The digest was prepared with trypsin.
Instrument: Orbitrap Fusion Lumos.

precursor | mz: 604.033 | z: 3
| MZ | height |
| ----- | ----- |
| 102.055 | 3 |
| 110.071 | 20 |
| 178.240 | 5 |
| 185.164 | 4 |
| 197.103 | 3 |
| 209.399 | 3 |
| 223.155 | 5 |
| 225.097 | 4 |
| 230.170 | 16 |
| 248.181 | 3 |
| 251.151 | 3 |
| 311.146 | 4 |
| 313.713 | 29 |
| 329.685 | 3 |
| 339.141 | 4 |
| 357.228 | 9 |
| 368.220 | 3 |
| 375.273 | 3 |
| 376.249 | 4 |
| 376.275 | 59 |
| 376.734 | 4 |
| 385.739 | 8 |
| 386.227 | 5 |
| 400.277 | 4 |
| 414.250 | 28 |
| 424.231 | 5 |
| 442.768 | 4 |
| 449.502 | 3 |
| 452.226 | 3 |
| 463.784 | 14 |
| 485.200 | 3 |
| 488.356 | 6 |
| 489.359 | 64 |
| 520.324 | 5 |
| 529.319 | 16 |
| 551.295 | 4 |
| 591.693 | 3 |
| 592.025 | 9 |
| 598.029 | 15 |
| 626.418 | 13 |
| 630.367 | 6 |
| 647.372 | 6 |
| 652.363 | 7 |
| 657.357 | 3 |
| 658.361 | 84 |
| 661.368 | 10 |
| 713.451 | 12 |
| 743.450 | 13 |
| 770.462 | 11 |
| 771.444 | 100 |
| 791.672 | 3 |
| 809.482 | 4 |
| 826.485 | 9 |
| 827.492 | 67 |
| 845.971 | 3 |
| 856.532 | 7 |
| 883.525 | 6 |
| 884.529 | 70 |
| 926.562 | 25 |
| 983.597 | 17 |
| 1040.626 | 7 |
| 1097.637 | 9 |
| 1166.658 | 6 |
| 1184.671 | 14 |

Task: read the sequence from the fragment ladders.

Taking the precursor at m/z 604.033 with its charge of 3+, we get a neutral mass of 1809.077 Da.

Start at 19.018 (water plus a proton) and follow the y series from the C-terminus:
y1 376.275: +357.257 = K(+229.16)
y2 489.359: +113.084 = L/I
y3 626.418: +137.059 = H
y4 713.451: +87.033 = S
y(n) 827.492: +114.041 = a gap consistent with N, or G + G
y(n) 926.562: +99.070 = V
Intact peptide (MH+) less the final y ion: 883.52 = a stretch of undetermined residues

Reading from the N-terminal end, the b series starts at a proton (1.007):
b2 400.277: +399.270 = a gap consistent with A + V, or G + L/I, after taking off the terminal +229.16
b3 529.319: +129.042 = E
b4 658.361: +129.042 = E
b5 771.444: +113.083 = L/I
b6 884.529: +113.085 = L/I
b7 983.597: +99.068 = V
b8 1040.626: +57.029 = G
b9 1097.637: +57.011 = G
b10 1184.671: +87.034 = S
From the last b ion to the whole peptide (MH+ - H2O): 607.40 = a stretch of undetermined residues

Together the steps give [399.270 Da]EELLVGGSHLK[+229.1629], with each open stretch written as its mass. I and L are not distinguished.

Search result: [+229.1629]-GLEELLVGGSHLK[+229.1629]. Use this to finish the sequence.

[+229.1629]-GL weighs 399.268, for the gap of 399.270.
Its calculated mass is 1809.077 Da, and the precursor gives 1809.077.

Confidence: confident
Annotation:
| m/z | ion |
|---|---|
| 102.055 | imm(E) |
| 110.071 | imm(H) |
| 197.103 | internal SH-CO |
| 223.155 | internal HL-CO |
| 225.097 | internal SH |
| 230.170 | whole tag |
| 251.151 | internal HL |
| 313.713 | y3(2+) |
| 339.141 | internal GGSH |
| 357.228 | y4(2+) |
| 376.275 | y1 |
| 376.734 | y5-H2O(2+) |
| 385.739 | y5(2+) |
| 400.277 | b2 |
| 414.250 | y6(2+) |
| 463.784 | y7(2+) |
| 489.359 | y2 |
| 520.324 | y8(2+) |
| 529.319 | b3 |
| 598.029 | precursor-H2O(3+) |
| 626.418 | y3 |
| 630.367 | a4 |
| 652.363 | b11-H2O(2+) |
| 658.361 | b4 |
| 661.368 | b11(2+) |
| 713.451 | y4 |
| 743.450 | a5 |
| 771.444 | b5 |
| 809.482 | y6-H2O |
| 827.492 | y6 |
| 856.532 | a6 |
| 884.529 | b6 |
| 926.562 | y7 |
| 983.597 | b7 |
| 1040.626 | b8 |
| 1097.637 | b9 |
| 1166.658 | b10-H2O |
| 1184.671 | b10 |